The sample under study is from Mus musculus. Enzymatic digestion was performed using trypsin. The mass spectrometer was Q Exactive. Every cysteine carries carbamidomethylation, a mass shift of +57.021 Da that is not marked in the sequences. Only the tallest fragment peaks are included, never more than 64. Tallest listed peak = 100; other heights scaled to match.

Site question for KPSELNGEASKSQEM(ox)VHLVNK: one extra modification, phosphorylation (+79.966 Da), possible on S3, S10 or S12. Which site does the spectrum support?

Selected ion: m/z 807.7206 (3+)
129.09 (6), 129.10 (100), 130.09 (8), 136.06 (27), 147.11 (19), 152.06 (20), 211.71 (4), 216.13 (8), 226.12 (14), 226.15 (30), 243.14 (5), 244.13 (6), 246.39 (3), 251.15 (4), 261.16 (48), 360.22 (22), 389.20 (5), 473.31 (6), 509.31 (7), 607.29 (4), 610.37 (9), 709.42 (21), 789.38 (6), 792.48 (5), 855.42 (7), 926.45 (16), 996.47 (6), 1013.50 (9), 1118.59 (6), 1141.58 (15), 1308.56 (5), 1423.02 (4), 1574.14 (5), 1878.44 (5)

Judged by b10+ at 1013.50 and b11+ at 1141.58, the fit is to S12 and not to S10. Fits S12, not S3: b9+ at 926.45, b10+ at 1013.50 and b11+ at 1141.58. Answer: S12 (KPSELNGEASKS(ph)QEM(ox)VHLVNK).

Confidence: probable
Could also be: KPSELNGEAS(ph)KSQEM(ox)VHLVNK	unlikely
Fragment assignments under the best match:
- 129.10: y1-H2O+
- 130.09: y1-NH3+
- 147.11: y1+
- 216.13: int SK
- 226.15: b2+
- 243.14: y2-H2O+
- 244.13: y2-NH3+
- 251.15: int HL
- 261.16: y2+
- 360.22: y3+
- 473.31: y4+
- 610.37: y5+
- 792.48: y7-CH4SO+
- 855.42: b8+
- 926.45: b9+
- 996.47: b10-NH3+
- 1013.50: b10+
- 1141.58: b11+